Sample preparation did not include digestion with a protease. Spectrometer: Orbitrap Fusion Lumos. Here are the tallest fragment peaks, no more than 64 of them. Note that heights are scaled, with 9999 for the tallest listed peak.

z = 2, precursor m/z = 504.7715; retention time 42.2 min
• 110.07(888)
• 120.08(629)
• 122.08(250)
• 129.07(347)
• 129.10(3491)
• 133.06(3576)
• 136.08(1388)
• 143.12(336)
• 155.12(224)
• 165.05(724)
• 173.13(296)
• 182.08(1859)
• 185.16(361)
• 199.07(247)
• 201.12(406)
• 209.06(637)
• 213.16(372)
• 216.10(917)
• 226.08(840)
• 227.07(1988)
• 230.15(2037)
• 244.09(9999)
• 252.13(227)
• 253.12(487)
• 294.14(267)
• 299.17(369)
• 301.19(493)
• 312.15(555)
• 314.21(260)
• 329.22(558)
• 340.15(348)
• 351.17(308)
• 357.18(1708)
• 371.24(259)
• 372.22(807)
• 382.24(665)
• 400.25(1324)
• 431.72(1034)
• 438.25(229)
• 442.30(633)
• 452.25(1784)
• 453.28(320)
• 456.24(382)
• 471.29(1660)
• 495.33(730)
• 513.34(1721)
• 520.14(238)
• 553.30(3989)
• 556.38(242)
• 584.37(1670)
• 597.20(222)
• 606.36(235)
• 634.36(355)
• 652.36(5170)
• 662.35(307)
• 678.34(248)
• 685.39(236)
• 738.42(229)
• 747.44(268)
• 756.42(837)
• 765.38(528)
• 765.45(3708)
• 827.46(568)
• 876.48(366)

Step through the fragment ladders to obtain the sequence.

Precursor (2+) at m/z 504.7715: neutral mass 1007.528 Da.

y series (read from the C-terminus; start 19.018, water plus a proton):
y1 182.08: +163.06 = Y
y2 253.12: +71.04 = A
y4 452.25: +199.13 = tentatively A + K, order unknown
y5 553.30: +101.05 = T
y6 652.36: +99.06 = V
y7 765.45: +113.09 = L/I
Delta (MH+ - last y): 243.09 = tentatively D + Q, or E + N, or G + W, order unknown

Stepping through the b ions from the N-terminus, beginning from a proton (1.007):
b2 244.09: +243.08 = tentatively D + Q, or E + N, or G + W, order unknown
b3 357.18: +113.09 = L/I
b4 456.24: +99.06 = V
b6 685.39: +229.15 = tentatively K + T, order unknown
b7 756.42: +71.03 = A
b8 827.46: +71.04 = A
Beyond the last b ion, up to the whole peptide (MH+, less water): 163.07 = Y

From b 685.39, y 452.25 and the neutral mass: 128.10 = K

These singly charged ions give only part of the sequence: [243.08 Da]LVTKAAY. L stands for leucine or isoleucine, which have the same mass.

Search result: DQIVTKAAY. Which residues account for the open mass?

243.08: DQ, 243.086 by calculation
Whole peptide: calculated 1007.529 Da, measured 1007.528.

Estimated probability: 99%
Explained peaks: imm Y = 136.08; internal VT-CO = 173.13; y1+ = 182.08; internal IV-CO = 185.16; internal VT = 201.12; internal IV = 213.16; a2+ = 216.10; b2-H2O+ = 226.08; b2-NH3+ = 227.07; internal TK = 230.15; b2+ = 244.09; y2+ = 253.12; internal TKA = 301.19; internal IVT = 314.21; internal VTK = 329.22; b3-NH3+ = 340.15; b3+ = 357.18; internal TKAA = 372.22; internal VTKA = 400.25; y8-H2O++ = 438.25; internal IVTK = 442.30; y4+ = 452.25; b4+ = 456.24; y5+ = 553.30; y6-H2O+ = 634.36; y6+ = 652.36; b6+ = 685.39; b7-H2O+ = 738.42; y7-H2O+ = 747.44; b7+ = 756.42; y7+ = 765.45; b8+ = 827.46; y8-NH3+ = 876.48